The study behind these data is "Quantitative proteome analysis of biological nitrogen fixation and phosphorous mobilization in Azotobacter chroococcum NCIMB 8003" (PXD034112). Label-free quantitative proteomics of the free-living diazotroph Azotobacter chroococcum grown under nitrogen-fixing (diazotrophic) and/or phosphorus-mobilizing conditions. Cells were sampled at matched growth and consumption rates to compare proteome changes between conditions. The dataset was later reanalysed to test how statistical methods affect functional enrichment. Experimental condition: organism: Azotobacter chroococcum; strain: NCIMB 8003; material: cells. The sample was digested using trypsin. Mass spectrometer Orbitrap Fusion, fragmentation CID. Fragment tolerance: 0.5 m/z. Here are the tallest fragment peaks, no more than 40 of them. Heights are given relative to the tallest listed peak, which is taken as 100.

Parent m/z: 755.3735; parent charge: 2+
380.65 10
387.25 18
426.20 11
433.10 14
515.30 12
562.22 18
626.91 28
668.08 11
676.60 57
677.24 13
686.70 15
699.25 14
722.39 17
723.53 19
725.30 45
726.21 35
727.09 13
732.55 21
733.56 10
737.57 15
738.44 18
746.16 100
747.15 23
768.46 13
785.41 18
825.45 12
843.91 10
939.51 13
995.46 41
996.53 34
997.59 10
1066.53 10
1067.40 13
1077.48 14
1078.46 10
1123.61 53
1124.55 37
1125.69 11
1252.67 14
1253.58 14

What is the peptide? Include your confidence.
SAVEGAGNVYESAQK - almost certain

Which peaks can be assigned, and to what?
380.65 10 unassigned
387.25 18 b4+
426.20 11 b5-H2O+
433.10 14 y4+
515.30 12 b6+
562.22 18 y5+
626.91 28 y12++
668.08 11 unassigned
676.60 57 y13++
677.24 13 unassigned
686.70 15 unassigned
699.25 14 unassigned
722.39 17 unassigned
723.53 19 unassigned
725.30 45 y6+
726.21 35 unassigned
727.09 13 unassigned
732.55 21 unassigned
733.56 10 unassigned
737.57 15 unassigned
738.44 18 unassigned
746.16 100 precursor-H2O++
747.15 23 unassigned
768.46 13 b9-NH3+
785.41 18 b9+
825.45 12 unassigned
843.91 10 unassigned
939.51 13 unassigned
995.46 41 y9+
996.53 34 unassigned
997.59 10 unassigned
1066.53 10 y10+
1067.40 13 unassigned
1077.48 14 b11+
1078.46 10 b11+ isotope
1123.61 53 y11+
1124.55 37 y11+ isotope
1125.69 11 unassigned
1252.67 14 y12+
1253.58 14 unassigned

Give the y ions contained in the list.
y4, y5, y6, y9, y10, y11, y12 and y13.

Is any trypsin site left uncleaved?
The peptide contains none.

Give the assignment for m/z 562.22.
m/z 562.22 represents y5+, namely the last 5 residues (ESAQK), charge 1+.